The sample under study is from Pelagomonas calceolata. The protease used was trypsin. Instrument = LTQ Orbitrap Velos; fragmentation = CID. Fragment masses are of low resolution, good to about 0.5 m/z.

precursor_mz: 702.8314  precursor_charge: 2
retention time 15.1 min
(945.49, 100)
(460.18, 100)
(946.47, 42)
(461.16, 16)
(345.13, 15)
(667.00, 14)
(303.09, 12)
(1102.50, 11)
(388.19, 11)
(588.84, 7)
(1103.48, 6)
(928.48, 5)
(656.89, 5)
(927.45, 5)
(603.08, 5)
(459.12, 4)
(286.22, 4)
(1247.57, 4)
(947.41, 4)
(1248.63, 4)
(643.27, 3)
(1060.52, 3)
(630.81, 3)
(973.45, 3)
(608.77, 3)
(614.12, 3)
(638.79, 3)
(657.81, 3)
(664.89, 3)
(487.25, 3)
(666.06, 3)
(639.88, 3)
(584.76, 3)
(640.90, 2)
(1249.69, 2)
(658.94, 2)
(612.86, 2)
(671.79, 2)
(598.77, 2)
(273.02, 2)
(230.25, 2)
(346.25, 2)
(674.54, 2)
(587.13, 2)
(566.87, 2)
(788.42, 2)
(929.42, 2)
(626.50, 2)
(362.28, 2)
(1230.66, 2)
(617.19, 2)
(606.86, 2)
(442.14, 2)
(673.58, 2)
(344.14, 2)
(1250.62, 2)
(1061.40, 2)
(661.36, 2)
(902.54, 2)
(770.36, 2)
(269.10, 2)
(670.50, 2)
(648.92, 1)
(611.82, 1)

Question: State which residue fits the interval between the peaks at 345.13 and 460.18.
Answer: Observed 115.05, residue mass 115.03, matched to aspartate (D).

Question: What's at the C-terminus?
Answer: R (arginine).

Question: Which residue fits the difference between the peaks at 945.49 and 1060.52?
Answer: Gap 115.03: aspartate (D), residue mass 115.03.

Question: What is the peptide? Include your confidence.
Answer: (tmt)-DDPGSSNAEQR - 0.99

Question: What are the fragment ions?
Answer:
286.22 → y2-NH3
303.09 → y2
345.13 → b1
460.18 → b2
461.16 → b2 M+1
614.12 → b4
788.42 → b6
927.45 → y9-H2O
928.48 → y9-NH3
929.42 → y9-NH3 M+1
945.49 → y9
946.47 → y9 M+1
973.45 → b8
1060.52 → y10
1061.40 → y10 M+1
1102.50 → b9
1103.48 → b9 M+1

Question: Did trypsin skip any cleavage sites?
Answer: No.

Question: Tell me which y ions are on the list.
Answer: y2, y9 and y10.

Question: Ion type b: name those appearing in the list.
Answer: b1, b2, b4, b6, b8 and b9.

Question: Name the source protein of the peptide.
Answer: Thioesterase domain-containing protein (PECAL_1P09810, A0A8J2S7F9), residues 63 to 73 (not unique: other genes encoding it, 1).